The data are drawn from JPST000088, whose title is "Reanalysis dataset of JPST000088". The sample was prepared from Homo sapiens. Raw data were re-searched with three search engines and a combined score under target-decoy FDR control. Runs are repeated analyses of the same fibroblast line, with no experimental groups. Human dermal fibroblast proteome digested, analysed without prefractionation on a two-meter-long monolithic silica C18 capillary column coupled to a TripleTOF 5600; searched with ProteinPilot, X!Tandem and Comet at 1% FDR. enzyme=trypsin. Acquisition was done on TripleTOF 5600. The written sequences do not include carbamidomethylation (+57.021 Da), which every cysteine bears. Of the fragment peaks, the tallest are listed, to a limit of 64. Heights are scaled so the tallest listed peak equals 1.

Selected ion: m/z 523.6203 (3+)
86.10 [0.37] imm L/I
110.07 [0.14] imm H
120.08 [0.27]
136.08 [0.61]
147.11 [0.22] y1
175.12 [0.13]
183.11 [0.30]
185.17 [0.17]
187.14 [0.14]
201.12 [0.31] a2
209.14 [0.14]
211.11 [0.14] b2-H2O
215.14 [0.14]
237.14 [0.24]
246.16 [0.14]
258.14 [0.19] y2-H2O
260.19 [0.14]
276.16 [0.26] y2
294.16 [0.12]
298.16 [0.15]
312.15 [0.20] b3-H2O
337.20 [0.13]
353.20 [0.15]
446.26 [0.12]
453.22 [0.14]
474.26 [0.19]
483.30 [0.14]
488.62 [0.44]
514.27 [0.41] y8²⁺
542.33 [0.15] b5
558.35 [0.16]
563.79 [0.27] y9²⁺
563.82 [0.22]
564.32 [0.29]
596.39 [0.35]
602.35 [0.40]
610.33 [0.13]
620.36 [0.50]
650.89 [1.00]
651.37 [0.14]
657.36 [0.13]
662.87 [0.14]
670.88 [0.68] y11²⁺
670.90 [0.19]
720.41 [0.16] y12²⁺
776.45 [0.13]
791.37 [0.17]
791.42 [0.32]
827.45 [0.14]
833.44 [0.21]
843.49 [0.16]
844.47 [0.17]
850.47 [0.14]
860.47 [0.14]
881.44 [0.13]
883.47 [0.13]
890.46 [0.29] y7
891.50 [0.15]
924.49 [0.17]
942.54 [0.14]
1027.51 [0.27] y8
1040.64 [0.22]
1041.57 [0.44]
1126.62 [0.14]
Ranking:
#1 EVTLVHVTDWIEK	0.99
Modifications: none | Elemental formula: C72H113N17O22 | Calculated mass: 1567.8246 Da | Mass error: +9.2 ppm | Backbone bonds with an ion: 7 of 12 | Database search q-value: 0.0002